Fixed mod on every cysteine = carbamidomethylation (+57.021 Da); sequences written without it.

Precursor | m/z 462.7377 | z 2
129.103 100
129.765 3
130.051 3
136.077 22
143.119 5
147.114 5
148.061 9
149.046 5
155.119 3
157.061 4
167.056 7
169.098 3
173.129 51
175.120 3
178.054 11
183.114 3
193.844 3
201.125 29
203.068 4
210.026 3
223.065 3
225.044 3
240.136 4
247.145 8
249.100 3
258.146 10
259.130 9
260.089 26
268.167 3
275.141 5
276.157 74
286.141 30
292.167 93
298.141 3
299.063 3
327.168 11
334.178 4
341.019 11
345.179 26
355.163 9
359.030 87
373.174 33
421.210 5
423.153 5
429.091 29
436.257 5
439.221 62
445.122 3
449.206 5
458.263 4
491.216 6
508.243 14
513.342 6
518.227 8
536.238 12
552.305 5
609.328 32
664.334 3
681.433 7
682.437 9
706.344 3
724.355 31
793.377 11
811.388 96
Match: ISDGIYKE
Confidence: very strong
Calculated mass: 923.4600 Da | Protein's organism: Kuenenia stuttgartiensis | Measured neutral mass: 923.461 Da | Peptide ends: one end was not made by the enzyme
Peak identities: 148.061: y_1 +E, 276.157: y_2 +K, 439.221: y_3 +Y, 552.305: y_4 +I, 609.328: y_5 +G, 724.355: y_6 +D, 811.388: y_7 +S, 201.125: b_2 +IS, 373.174: b_4 +DG, 130.051: y_1-H2O, 258.146: y_2-H2O, 259.130: y_2-NH3, 421.210: y_3-H2O, 706.344: y_6-H2O, 793.377: y_7-H2O, 183.114: b_2-H2O, 298.141: b_3-H2O, 355.163: b_4-H2O, 173.129: a_2, 345.179: a_4, 203.068: internal SD, 260.089: internal SDG, 286.141: internal DGI, 292.167: internal YK, 334.178: internal GIY, 449.206: internal DGIY, 136.077: imm(Y)

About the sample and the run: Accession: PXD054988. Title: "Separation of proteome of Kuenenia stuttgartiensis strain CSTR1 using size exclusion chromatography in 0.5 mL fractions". The sample was sourced from Candidatus Kuenenia stuttgartensis. Cell extract of the anammox bacterium Kuenenia stuttgartiensis strain CSTR1 was separated by size exclusion chromatography into 0.5 mL fractions. Each fraction and the crude extract were analysed by shotgun proteomics to map protein elution profiles. Sample conditions: run type: fraction series; strain: CSTR1; material: cell extract; extract: size exclusion fraction F3 (0.5 mL); fraction: F3. Proteins were cut into peptides with trypsin. Instrument: Orbitrap Fusion (fragmentation by HCD).